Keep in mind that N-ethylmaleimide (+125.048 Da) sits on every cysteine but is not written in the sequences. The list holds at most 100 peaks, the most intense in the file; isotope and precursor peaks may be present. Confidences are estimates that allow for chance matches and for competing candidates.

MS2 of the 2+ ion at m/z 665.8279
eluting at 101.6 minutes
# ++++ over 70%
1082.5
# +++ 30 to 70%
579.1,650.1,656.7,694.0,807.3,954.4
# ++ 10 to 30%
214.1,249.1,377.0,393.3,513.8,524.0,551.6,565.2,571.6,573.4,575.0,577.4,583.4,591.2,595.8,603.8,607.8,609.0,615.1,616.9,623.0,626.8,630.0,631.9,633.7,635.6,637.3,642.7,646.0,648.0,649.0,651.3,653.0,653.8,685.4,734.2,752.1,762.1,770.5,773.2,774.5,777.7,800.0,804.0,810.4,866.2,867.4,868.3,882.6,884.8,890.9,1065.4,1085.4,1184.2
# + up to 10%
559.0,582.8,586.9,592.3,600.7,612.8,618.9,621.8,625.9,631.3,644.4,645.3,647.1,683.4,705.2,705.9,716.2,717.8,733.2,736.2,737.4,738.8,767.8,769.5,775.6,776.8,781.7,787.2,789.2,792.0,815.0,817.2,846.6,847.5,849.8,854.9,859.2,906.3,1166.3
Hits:
  TM(+15.99)QFLDWFVK: secure
Modified residues: oxidation on M2
Chemical formula: C64H91N13O16S
Theoretical neutral mass: 1329.6427 Da
Matched intensity: 33%
Bonds covered: 8 of 9
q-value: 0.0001
Residues the ladder does not order: T1-M2
Peak identities: y8 = 1082.5 | y6 = 807.3 | y7 = 954.4 | prec-18^2 = 656.7 | y4 = 579.1 | y5 = 694.0 | b6 = 752.1 | b4 = 524.0 | b5 = 637.3 | b9 = 1184.2 | y3 = 393.3 | b2 = 249.1 | b8 = 1085.4 | b3 = 377.0 | b6-18 = 734.2 | b9-18 = 1166.3

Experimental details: Digestion of the proteins employed trypsin. The peptide ions were fragmented by CID; the mass spectrometer was Orbitrap Fusion Lumos. Fragment masses are of low resolution, good to about 0.5 m/z.